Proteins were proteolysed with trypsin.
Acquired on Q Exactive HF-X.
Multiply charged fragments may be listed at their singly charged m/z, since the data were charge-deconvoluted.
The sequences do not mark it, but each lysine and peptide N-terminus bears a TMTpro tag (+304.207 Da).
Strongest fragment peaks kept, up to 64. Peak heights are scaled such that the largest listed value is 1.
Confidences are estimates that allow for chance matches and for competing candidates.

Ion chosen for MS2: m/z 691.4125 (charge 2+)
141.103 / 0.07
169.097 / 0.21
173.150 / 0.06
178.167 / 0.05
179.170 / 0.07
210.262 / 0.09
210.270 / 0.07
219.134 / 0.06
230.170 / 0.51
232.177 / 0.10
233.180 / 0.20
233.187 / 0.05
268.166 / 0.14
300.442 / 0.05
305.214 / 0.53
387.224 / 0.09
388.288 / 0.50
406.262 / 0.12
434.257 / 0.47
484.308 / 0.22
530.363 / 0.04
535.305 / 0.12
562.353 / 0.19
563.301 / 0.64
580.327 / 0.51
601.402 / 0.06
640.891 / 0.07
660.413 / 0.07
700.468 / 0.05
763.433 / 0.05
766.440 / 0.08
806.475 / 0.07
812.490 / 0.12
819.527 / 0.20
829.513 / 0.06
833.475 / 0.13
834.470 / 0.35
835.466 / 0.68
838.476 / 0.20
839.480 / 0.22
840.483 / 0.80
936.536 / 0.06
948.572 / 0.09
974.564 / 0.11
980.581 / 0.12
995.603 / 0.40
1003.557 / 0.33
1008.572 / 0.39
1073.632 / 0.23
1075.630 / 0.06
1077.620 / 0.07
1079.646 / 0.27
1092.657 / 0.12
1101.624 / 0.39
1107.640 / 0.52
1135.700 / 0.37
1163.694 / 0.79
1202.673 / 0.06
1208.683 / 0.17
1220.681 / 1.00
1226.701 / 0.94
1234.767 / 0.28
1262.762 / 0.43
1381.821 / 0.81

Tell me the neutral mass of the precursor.
The expression (m/z − 1.00728) × 2 evaluates to 1380.810 Da.

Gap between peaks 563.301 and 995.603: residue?
The match is lysine (K) with a TMTpro tag: gap 432.302, residue mass 432.302.

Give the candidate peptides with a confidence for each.
EEKPAVT
Reliability: 0.98
Runners-up: none in contention

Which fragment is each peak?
{"y(2)": 219.134, "internal-PAV": 268.166, "whole tag": 305.214, "y(4)": 387.224, "a(1)": 406.262, "b(1)": 434.257, "a(2)": 535.305, "b(2)": 563.301, "internal-KPA": 601.402, "internal-KPAV": 700.468, "y(5)": 819.527, "y(6)": 948.572, "b(3)": 995.603, "b(4)-NH3": 1075.630, "b(4)": 1092.657, "a(5)": 1135.700, "b(5)": 1163.694, "a(6)": 1234.767, "b(6)": 1262.762, "prec": 1381.821}

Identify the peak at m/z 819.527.
m/z: 819.527 | Ion: y(5) | Description: the last 5 residues (KPAVT), charge 1+

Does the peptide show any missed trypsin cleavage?
No.